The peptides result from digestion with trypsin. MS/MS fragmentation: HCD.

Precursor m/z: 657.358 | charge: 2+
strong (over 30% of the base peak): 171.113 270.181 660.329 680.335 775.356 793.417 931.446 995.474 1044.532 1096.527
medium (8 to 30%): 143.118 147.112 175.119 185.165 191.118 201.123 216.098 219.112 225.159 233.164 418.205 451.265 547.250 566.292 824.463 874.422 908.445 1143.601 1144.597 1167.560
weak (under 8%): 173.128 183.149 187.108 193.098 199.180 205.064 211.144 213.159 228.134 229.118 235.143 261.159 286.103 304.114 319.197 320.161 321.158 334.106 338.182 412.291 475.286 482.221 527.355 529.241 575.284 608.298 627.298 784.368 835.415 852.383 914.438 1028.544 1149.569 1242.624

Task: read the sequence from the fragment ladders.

The precursor m/z of 657.358 at charge 2+ translates to a neutral mass of 1312.701 Da.

y ladder as read from the C-terminus, with water plus a proton (19.018) as the base:
y1 175.119: +156.101 = R
y3 418.205: +243.086 = a gap that could be D + Q, or E + N, or G + W
y4 547.250: +129.045 = E
y5 660.329: +113.079 = L/I
y6 775.356: +115.027 = D
y7 874.422: +99.066 = V
y8 931.446: +57.024 = G
y9 1044.532: +113.086 = L/I
y10 1143.601: +99.069 = V
From the end of the y ladder to the whole peptide (MH+): 170.11 = a gap that could be A + V, or G + L/I

Take a proton (1.007) as the start and read the b series from the N-terminus:
b2 171.113: +170.106 = a gap that could be A + V, or G + L/I
b3 270.181: +99.068 = V

What the steps support is [170.106 Da]VLGVDLE[243.086 Da]R; they leave the rest open. Read L as L or I.

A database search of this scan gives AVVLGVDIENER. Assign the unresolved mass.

AV accounts for the 170.106 gap (calc. 170.106).
NE accounts for the 243.086 gap (calc. 243.086).
The peptide's calculated mass is 1312.699 Da.

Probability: 0.99
Fragment assignments: 143.12 (a2) | 171.11 (b2) | 175.12 (y1) | 185.17 (int VL-CO) | 201.12 (int DI-CO) | 213.16 (int VL) | 229.12 (int DI) | 270.18 (b3) | 418.21 (y3) | 529.24 (y4-H2O) | 547.25 (y4) | 660.33 (y5) | 775.36 (y6) | 874.42 (y7) | 931.45 (y8) | 1044.53 (y9) | 1143.60 (y10) | 1144.60 (y10 M+1)
Further peaks fit a co-eluting peptide: FATSDLNDLYR (2+, m/z 657.82): 219.11 (b2) | 320.16 (b3) | 338.18 (y2) | 451.27 (y3) | 566.29 (y4) | 680.34 (y5) | 793.42 (y6) | 908.45 (y7) | 995.47 (y8) | 1096.53 (y9) | 1167.56 (y10)